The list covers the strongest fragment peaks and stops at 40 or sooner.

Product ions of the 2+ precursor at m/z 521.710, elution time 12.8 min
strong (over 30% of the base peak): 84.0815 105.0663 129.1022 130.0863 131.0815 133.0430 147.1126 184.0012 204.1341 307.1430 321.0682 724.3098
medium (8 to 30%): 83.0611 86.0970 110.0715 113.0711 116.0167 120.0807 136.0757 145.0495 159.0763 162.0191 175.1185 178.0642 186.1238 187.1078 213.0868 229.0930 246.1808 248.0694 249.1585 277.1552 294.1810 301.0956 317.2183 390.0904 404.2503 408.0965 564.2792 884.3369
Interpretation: ASC[Carbamidomethyl]C[Carbamidomethyl]C[Carbamidomethyl]SLGK 0.99
Elemental formula: C38H67N13O15S3 | Backbone bonds with an ion: 7 of 8 | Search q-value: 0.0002 | Source protein: Fibrillin-1 (FBN1, P35555) | Residues: 1560-1568 | Protein's organism: Homo sapiens
Fragment annotation:
y1 147.1126
y2 204.1341
y3 317.2183
y4 404.2503
y5 564.2792
y6 724.3098
y7 884.3369
b2 159.0763
y1-H2O 129.1022
y1-NH3 130.0863
y2-H2O 186.1238
y2-NH3 187.1078
b3-H2O 301.0956
a2 131.0815
imm. K-NH3 84.0815
imm. L/I 86.0970
imm. C(cam) 133.0430

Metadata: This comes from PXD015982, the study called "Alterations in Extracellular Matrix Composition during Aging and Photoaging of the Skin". The sample is from Homo sapiens. Sample conditions: material: skin, forearm (sun-exposed); extract: cellular fraction (NaCl/CHAPS). Protease used: trypsin. For these measurements the instrument was LTQ Orbitrap Velos.